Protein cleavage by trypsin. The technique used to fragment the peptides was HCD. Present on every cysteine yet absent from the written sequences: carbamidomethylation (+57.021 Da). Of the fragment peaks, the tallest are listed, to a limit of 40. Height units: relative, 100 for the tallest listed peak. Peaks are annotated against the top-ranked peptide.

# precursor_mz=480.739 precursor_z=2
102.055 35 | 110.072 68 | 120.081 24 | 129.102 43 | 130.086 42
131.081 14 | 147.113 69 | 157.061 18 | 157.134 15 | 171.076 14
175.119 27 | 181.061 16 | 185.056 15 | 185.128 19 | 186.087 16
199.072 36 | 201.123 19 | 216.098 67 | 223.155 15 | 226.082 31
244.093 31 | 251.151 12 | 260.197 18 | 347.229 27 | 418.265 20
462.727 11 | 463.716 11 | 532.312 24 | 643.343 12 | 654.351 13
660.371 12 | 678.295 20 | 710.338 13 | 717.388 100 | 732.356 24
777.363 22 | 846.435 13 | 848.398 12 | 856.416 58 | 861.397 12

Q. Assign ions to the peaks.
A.
| m/z | ion |
|---|---|
| 102.055 | imm(E) |
| 129.102 | y(1)-H2O |
| 130.086 | y(1)-NH3 |
| 147.113 | y(1) |
| 186.087 | internal-GQ |
| 201.123 | y(4)-NH3²⁺ |
| 216.098 | a(2) |
| 226.082 | b(2)-H2O |
| 244.093 | b(2) |
| 260.197 | y(2) |
| 347.229 | y(3) |
| 418.265 | y(4) |
| 532.312 | y(5) |
| 643.343 | y(6)-NH3 |
| 660.371 | y(6) |
| 717.388 | y(7) |
| 846.435 | y(8) |

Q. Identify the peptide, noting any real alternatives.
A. NEGQNASIK
ID confidence: 0.99

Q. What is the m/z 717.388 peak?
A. m/z 717.388 = y(7); the last 7 residues (GQNASIK), charge 1+.